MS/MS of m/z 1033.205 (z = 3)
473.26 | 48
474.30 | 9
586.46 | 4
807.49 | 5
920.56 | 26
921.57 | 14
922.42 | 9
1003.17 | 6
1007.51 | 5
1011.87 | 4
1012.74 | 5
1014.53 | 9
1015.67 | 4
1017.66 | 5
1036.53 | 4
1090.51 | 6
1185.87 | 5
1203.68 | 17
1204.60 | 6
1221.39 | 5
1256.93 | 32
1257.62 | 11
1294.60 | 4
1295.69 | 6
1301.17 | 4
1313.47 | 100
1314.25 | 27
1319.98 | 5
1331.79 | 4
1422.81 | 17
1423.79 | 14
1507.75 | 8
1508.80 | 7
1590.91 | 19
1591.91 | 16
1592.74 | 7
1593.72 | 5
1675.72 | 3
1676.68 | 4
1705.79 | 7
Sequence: (tmt)-AVPNPVINPYQPAPPSGYFMAAIPQTQ
Certainty: 90%
PTMs: a TMT 6/10/11-plex tag on the N-terminus; Explained intensity: 71%; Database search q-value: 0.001; Termini: one end was not made by the enzyme
Peak identities: y4 = 473.26; y4 M+1 = 474.30; y5 = 586.46; b6 = 807.49; b7 = 920.56; b7 M+1 = 921.57; b8-NH3 = 1017.66; b20^2 = 1185.87; b21^2 = 1221.39; b22^2 = 1256.93; b10 = 1294.60; y12-H2O = 1295.69; b23^2 = 1313.47; b11 = 1422.81; b11 M+1 = 1423.79; y14 = 1507.75; y14 M+1 = 1508.80; b13 = 1590.91; b13 M+1 = 1591.91; y16 = 1675.72; y16 M+1 = 1676.68

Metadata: organism=Homo sapiens. Conditions of this sample: fraction: 18. The digest was prepared with trypsin. Which instrument and fragmentation? Orbitrap Fusion Lumos and CID. Low-resolution MS/MS; allow 0.5 m/z on fragment masses.